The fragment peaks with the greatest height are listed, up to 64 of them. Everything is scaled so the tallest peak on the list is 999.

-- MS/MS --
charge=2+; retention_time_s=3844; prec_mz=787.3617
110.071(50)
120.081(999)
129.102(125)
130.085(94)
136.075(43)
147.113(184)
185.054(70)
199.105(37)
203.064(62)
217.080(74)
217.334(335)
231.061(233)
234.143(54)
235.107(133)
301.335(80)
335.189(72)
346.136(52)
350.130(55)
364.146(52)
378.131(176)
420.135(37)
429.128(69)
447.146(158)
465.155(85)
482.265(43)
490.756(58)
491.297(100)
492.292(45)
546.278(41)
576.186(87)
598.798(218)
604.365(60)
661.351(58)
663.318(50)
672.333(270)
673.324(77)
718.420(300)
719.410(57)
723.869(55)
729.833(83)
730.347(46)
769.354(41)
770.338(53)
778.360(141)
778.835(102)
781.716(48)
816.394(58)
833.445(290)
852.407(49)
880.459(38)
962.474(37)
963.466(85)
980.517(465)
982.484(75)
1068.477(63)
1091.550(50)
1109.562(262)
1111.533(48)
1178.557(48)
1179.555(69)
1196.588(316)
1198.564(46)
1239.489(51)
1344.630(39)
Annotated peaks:
* 147.113 = y1 +K
* 234.143 = y2 +S
* 335.189 = y3 +T
* 491.297 = y4 +R
* 718.420 = y6 +NL
* 833.445 = y7 +D
* 980.517 = y8 +F
* 490.756 = y8^2
* 1109.562 = y9 +E
* 1196.588 = y10 +S
* 598.798 = y10^2
* 672.333 = y11^2 +F
* 729.833 = y12^2 +D
* 231.061 = b2 +DD
* 378.131 = b3 +F
* 465.155 = b4 +S
* 129.102 = y1-18
* 130.085 = y1-17
* 1091.550 = y9-18
* 546.278 = y9-18^2
* 1178.557 = y10-18
* 1179.555 = y10-17
* 663.318 = y11-18^2
* 447.146 = b4-18
* 576.186 = b5-18
* 203.064 = a2
* 350.130 = a3
* 778.360 = precursor-18^2
* 778.835 = precursor-17^2
* 217.080 = int(SE)
* 235.107 = int(FS)
* 120.081 = imm(F)
Putative peptide: DDFSEFDNLRTSK
Confidence: 99%
Could also be: none in contention
Theoretical neutral mass: 1572.7056 Da
Backbone bonds with an ion: 11 of 12
Source protein: Epsin-2 (Epn2, Q8CHU3)
Organism: Mus musculus
Stretches of unproven order: N8-L9

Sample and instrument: The sample originates from Mus musculus. Recorded for this sample: strain: C57BL/10J; extract: SDS lysate, MED FASP LysC and trypsin digest. The proteins were cleaved with trypsin. Fragmentation was carried out by HCD, with Q Exactive HF as the instrument.